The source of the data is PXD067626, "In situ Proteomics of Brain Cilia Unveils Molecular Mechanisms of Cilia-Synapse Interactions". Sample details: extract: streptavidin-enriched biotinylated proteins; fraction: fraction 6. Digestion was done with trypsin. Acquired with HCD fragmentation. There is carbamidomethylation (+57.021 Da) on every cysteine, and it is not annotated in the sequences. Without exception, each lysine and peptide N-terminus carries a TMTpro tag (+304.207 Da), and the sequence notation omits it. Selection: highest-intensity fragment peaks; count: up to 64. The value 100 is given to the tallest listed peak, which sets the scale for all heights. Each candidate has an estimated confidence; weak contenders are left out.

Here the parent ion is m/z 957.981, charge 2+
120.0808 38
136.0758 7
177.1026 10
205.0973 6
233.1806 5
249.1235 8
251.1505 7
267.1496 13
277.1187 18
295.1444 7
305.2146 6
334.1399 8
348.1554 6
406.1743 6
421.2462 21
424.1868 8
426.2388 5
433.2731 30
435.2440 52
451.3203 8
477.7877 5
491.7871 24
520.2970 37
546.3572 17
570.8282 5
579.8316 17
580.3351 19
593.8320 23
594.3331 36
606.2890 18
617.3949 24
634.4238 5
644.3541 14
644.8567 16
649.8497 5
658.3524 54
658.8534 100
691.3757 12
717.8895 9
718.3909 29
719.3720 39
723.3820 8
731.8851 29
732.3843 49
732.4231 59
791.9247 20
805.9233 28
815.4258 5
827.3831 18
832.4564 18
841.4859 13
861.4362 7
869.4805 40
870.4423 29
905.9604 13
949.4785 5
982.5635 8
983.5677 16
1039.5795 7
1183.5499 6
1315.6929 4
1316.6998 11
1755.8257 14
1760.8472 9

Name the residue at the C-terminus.
Serine, S.

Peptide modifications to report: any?
Negative.

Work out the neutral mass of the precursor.
From (m/z − 1.00728) × 2 we get 1913.947 Da.

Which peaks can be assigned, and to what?
- 1183.5499: y10
- 433.2731: b1
- 546.3572: b2
- 617.3949: b3
- 732.4231: b4
- 869.4805: b5
- 982.5635: b6
- 1039.5795: b7
- 520.2970: b7++
- 593.8320: b8++
- 1315.6929: b9
- 658.3524: b9++
- 731.8851: b10++
- 861.4362: b12-NH3++
- 841.4859: a5
- 334.1399: GFE internal
- 348.1554: FEA internal
- 406.1743: FEF-H2O internal
- 424.1868: FEF internal
- 120.0808: imm(F)
- 305.2146: cleaved tag
- 732.3843: b10++ iso1

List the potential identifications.
QLADHLGFEFFEAS
Confidence: 99%

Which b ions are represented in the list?
b1, b2, b3, b4, b5, b6, b7, b8, b9 and b10.

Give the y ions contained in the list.
y10.